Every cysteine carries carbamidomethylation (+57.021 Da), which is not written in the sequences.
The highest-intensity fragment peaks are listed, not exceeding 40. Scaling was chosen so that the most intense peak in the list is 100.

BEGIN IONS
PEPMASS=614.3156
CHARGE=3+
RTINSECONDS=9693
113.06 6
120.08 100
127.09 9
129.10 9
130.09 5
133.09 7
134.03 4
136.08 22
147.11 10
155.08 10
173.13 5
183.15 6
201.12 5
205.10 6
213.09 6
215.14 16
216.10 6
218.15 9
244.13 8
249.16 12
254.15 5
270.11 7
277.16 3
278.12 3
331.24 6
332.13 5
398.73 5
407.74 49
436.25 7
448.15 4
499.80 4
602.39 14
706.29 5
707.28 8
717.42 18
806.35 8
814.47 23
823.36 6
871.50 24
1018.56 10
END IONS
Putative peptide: LYN(+0.98)TCAVFGPDGTLLAK
Estimated probability: 0.99
Also possible: n/a
Modifications: deamidation on N3; Formula: C83H129N19O26S; Intensity explained: 88%; Backbone bonds with an ion: 9 of 16; Species: Homo sapiens; Neutral mass: 1839.925 Da
Ion assignments: 147.11 is y1; 218.15 is y2; 331.24 is y3; 602.39 is y6; 717.42 is y7; 814.47 is y8; 407.74 is y8(2+); 871.50 is y9; 436.25 is y9(2+); 1018.56 is y10; 277.16 is b2; 823.36 is b7; 129.10 is y1-H2O; 130.09 is y1-NH3; 201.12 is y2-NH3; 398.73 is y8-H2O(2+); 706.29 is b6-H2O; 707.28 is b6-NH3; 806.35 is b7-NH3; 249.16 is a2; 127.09 is int GP-CO; 155.08 is int GP; 205.10 is int FG; 213.09 is int PD; 215.14 is int TL; 270.11 is int GPD; 448.15 is int N(+0.98)TCA; 120.08 is imm F; 136.08 is imm Y

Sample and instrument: The biological material was derived from Homo sapiens. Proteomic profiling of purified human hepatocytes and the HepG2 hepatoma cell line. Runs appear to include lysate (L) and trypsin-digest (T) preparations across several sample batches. The proteins were cleaved with trypsin. MS/MS fragmentation: HCD.